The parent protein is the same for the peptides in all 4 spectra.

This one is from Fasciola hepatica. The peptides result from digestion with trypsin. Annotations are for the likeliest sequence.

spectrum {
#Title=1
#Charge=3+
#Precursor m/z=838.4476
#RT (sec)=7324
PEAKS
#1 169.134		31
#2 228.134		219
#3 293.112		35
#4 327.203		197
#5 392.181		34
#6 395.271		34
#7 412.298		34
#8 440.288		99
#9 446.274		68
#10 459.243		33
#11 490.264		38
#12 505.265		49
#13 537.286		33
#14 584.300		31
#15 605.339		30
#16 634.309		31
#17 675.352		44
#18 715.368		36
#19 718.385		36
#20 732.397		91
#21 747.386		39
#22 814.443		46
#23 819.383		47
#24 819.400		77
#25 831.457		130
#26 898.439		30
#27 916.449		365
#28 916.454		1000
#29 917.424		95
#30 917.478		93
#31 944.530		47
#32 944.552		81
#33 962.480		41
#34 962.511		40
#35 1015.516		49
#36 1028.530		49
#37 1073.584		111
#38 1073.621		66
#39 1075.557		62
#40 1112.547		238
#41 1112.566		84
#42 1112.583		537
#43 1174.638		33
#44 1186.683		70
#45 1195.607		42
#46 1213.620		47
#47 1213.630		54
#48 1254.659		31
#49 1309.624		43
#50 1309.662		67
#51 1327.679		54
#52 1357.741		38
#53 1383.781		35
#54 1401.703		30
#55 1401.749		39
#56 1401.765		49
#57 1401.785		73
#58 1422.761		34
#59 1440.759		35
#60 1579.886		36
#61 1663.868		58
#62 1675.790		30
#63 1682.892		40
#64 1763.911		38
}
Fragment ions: 228.13 (b2), 293.11 (YE internal), 327.20 (b3), 392.18 (YEV internal), 440.29 (b4), 446.27 (y4), 490.26 (NVIY internal), 505.27 (VIYE internal), 675.35 (y6), 715.37 (b6-NH3), 732.40 (b6), 814.44 (b7-NH3), 819.40 (y8), 831.46 (b7), 898.44 (y9-H2O), 916.45 (y9), 944.55 (b8), 1015.52 (y10), 1028.53 (y19-H2O(2+)), 1073.58 (b9), 1112.57 (y11), 1186.68 (b10), 1195.61 (y12-H2O), 1213.62 (y12), 1309.66 (y13-H2O), 1327.68 (y13), 1401.77 (b12), 1422.76 (y14-H2O), 1440.76 (y14), 1579.89 (b14-H2O), 1682.89 (y16), 1763.91 (y17-H2O)
Interpretation: LNVIYEVIELNTPVPGSNDLSAR (confidence 99%)

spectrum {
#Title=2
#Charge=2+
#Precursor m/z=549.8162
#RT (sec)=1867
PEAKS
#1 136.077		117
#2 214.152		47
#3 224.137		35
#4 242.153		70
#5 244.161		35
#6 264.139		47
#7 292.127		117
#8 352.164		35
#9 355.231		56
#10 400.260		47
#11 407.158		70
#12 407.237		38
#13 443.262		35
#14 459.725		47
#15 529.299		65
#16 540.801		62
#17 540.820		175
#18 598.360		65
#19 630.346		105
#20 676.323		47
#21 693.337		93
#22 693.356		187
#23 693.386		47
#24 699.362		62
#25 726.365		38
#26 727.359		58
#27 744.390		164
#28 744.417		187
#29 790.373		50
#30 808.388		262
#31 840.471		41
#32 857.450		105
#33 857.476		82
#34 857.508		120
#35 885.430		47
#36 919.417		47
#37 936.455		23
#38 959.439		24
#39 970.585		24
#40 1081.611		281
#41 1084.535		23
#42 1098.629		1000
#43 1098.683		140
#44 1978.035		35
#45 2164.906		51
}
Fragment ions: 214.15 (a2), 224.14 (b2-H2O), 242.15 (b2), 244.16 (y2), 355.23 (b3), 400.26 (y3), 529.30 (y4), 540.82 (prec-H2O(2+)), 630.35 (y5), 699.36 (b6), 727.36 (y6-NH3), 744.39 (y6), 840.47 (y7-NH3), 857.48 (y7), 970.59 (y8)
Interpretation: QLINTERPK (confidence 99%)

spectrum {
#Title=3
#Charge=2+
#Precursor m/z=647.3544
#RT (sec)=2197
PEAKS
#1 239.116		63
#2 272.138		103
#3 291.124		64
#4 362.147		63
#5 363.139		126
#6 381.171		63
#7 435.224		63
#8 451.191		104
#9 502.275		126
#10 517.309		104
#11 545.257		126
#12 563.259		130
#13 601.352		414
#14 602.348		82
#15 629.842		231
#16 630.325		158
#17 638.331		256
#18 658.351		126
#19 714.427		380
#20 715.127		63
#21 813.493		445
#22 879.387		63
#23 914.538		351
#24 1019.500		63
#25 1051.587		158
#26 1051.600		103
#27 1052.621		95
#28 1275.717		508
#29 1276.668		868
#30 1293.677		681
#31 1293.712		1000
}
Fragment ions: 272.14 (y2-NH3), 363.14 (b3-NH3), 502.28 (y4), 563.26 (b5-NH3), 714.43 (y6), 813.49 (y7), 914.54 (y8), 1051.60 (y9), 1293.71 (prec)
Interpretation: QNHTVLVNVNR (confidence 99%)

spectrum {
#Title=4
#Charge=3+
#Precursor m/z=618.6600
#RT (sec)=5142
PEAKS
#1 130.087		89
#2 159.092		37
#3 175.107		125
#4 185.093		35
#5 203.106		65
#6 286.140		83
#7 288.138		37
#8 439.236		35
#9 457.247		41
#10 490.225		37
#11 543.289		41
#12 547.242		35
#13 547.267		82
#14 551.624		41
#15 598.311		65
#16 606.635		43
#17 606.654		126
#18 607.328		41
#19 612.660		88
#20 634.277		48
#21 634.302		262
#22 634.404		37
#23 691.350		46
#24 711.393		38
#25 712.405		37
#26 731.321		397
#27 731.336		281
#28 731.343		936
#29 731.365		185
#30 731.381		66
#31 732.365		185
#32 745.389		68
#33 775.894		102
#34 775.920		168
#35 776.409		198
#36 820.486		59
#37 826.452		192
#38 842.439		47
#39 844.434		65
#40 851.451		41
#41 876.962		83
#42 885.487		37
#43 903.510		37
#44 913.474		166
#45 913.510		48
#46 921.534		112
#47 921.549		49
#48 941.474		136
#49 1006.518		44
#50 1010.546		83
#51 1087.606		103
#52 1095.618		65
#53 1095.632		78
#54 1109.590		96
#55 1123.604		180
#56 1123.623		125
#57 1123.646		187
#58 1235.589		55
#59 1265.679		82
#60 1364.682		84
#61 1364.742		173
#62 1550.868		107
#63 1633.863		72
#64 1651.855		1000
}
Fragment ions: 159.09 (W immonium), 175.11 (a2), 185.09 (b2-H2O), 203.11 (b2), 286.14 (b3-H2O), 457.25 (b8(2+)), 490.23 (b4), 547.27 (y4), 612.66 (prec-H2O(3+)), 634.30 (y5), 731.34 (y6), 745.39 (b6), 775.92 (b14(2+)), 826.45 (y14(2+)), 842.44 (b7), 844.43 (y7), 876.96 (y15(2+)), 913.47 (b8), 941.47 (y8), 1010.55 (b9), 1095.63 (a10), 1109.59 (y10), 1123.62 (b10), 1265.68 (y11), 1364.74 (b13), 1633.86 (y14-H2O), 1651.86 (y14)
Interpretation: TTTWVRPAPLPSGWER (confidence 99%)

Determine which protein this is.
E3 ubiquitin-protein ligase (D915_007478, A0A4E0R1D9).

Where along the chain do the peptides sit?
QLINTERPK (33-41), LNVIYEVIELNTPVPGSNDLSAR (42-64), QNHTVLVNVNR (84-94), TTTWVRPAPLPSGWER (289-304).

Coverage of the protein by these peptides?
In residues: 59 of 486, or 12%.